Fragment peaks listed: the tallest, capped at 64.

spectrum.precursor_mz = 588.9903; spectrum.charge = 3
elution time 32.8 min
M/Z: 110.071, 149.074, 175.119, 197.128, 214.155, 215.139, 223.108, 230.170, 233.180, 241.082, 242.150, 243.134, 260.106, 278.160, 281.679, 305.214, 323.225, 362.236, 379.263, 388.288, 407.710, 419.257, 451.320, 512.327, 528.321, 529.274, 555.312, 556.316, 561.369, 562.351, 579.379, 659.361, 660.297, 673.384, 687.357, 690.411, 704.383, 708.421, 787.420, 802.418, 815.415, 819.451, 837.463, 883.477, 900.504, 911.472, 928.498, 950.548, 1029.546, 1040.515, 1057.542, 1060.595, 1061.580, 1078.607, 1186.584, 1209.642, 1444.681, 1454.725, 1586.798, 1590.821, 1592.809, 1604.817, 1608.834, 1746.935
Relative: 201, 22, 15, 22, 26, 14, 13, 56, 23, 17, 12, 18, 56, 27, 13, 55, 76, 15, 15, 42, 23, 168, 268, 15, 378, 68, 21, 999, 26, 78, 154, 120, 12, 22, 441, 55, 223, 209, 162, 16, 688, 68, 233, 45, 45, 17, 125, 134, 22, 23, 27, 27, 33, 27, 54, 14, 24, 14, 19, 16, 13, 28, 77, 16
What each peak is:
| m/z | ion |
|---|---|
| 110.071 | Imm-H |
| 214.155 | internal QL-CO |
| 215.139 | internal LE-CO |
| 242.150 | internal QL |
| 243.134 | internal LE |
| 260.106 | internal MQ |
| 281.679 | y2-NH3(2+) |
| 305.214 | whole tag |
| 362.236 | b1 |
| 419.257 | b2 |
| 451.320 | y1 |
| 528.321 | a3 |
| 529.274 | b7(2+) |
| 556.316 | b3 |
| 561.369 | y2-H2O |
| 562.351 | y2-NH3 |
| 579.379 | y2 |
| 659.361 | a4 |
| 687.357 | b4 |
| 690.411 | y3-H2O |
| 708.421 | y3 |
| 787.420 | a5 |
| 815.415 | b5 |
| 819.451 | y4-H2O |
| 837.463 | y4 |
| 900.504 | a6 |
| 911.472 | b6-NH3 |
| 928.498 | b6 |
| 950.548 | y5 |
| 1029.546 | a7 |
| 1040.515 | b7-NH3 |
| 1057.542 | b7 |
| 1060.595 | y6-H2O |
| 1061.580 | y6-NH3 |
| 1078.607 | y6 |
| 1186.584 | b8 |
| 1209.642 | y7 |
Putative IDs: {"(tmtpro)-GGHMQLEEQK(tmtpro)": 0.99}
Modifications: a TMTpro tag on the N-terminus and a TMTpro tag on K10
Chemical formula: C63[13C]14H127N17[15N]4O23S
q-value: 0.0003
Taxon: Rattus norvegicus
Measured neutral mass: 1763.949 Da
Residues whose order the peaks leave open: none

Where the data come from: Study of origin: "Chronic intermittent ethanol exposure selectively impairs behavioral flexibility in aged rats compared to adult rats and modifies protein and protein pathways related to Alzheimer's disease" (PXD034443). Source organism: Rattus norvegicus. Sample details: material: hippocampus; time: young adult (8 weeks old at start); tmt mix: ethanol gavage and water gavage rats; fraction: 20. Digestion was done with trypsin. Data acquired on Q Exactive HF.